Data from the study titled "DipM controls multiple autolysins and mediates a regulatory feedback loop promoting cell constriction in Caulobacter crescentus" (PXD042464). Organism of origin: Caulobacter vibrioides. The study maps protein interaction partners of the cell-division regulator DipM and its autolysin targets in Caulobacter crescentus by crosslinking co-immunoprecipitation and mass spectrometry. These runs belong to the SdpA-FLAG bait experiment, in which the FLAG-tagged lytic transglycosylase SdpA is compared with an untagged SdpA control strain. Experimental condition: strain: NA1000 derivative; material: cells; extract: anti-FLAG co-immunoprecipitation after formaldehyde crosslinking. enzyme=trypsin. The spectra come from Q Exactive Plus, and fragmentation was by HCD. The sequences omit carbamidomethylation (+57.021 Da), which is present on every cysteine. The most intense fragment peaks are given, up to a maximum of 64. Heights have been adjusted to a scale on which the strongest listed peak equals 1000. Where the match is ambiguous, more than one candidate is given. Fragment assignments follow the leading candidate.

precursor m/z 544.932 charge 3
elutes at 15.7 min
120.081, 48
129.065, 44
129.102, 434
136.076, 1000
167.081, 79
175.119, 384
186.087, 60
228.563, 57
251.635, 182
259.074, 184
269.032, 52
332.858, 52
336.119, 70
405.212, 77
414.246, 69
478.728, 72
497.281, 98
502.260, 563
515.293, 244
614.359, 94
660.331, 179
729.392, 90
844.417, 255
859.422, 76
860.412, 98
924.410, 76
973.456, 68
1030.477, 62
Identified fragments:
m/z 175.12: y1
m/z 405.21: y3
m/z 502.26: y4
m/z 251.64: y4++
m/z 660.33: y6
m/z 414.25: b4
m/z 515.29: b5
m/z 614.36: b6
m/z 729.39: b7
m/z 844.42: b8
m/z 973.46: b9
m/z 1030.48: b10
m/z 497.28: b5-H2O
m/z 478.73: b9-NH3++
Candidate peptides:
1) RGSLTVDDEGTPTER (99%)
Modified residues: none | Elemental formula: C65H109N21O28 | Theoretical neutral mass: 1631.7751 Da | Matched intensity: 51% | Cleavages seen: 10 of 14 | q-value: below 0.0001 | From protein: Zn-dependent protease TldD (CCNA_03522, A0A0H3CDI5) | Location: 302-316 | Precursor neutral mass: 1631.774 Da